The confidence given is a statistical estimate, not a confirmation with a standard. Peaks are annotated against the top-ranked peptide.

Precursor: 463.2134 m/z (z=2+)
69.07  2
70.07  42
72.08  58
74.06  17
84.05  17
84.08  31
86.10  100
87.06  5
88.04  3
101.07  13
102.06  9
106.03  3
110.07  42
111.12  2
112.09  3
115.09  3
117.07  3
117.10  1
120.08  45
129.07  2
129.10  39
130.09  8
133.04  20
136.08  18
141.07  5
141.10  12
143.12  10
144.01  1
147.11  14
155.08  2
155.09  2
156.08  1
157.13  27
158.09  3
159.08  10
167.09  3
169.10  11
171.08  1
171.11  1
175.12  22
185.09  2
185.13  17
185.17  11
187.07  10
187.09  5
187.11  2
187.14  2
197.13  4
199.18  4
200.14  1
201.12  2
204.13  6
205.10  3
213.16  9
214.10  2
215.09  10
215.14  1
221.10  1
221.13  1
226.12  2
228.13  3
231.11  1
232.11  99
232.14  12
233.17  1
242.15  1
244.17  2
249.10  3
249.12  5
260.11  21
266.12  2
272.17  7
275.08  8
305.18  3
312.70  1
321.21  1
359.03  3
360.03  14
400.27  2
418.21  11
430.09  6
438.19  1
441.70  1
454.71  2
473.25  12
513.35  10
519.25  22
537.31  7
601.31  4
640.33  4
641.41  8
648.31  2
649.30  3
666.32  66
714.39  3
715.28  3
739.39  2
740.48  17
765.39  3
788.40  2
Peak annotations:
- imm V, 72.08
- imm T, 74.06
- imm E-18, 84.05
- imm E, 102.06
- imm R-17, 112.09
- imm F, 120.08
- a1, 133.04
- y1-17, 158.09
- y1, 175.12
- a2, 232.11
- y2, 232.14
- b2, 260.11
- y4, 418.21
- y5, 519.25
- y6-18, 648.31
- y6-17, 649.30
- y6, 666.32
- y7, 765.39
Candidate: C[Carbamidomethyl]VFTGEGR
Reliability: confident, 99%
Modified residues: carbamidomethylation on C1
Molecular formula: C38H60N12O13S
Mass error: -0.1 ppm
Backbone bonds with an ion: 6 of 7
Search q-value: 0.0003

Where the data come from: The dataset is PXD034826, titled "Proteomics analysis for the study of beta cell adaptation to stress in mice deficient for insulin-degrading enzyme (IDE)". Sample source (organism): Mus musculus. Islets (~100 per mouse) lysed in RIPA, ethanol-precipitated, reduced/alkylated (TCEP/CAA), trypsin digested; nanoLC on 50 cm C18 column, 180 min gradient, Q Exactive Plus, top-10 data-dependent HCD, triplicate injections. The digestion used trypsin. Processing: isotope clusters collapsed and converted to charge 1; other peaks left as measured.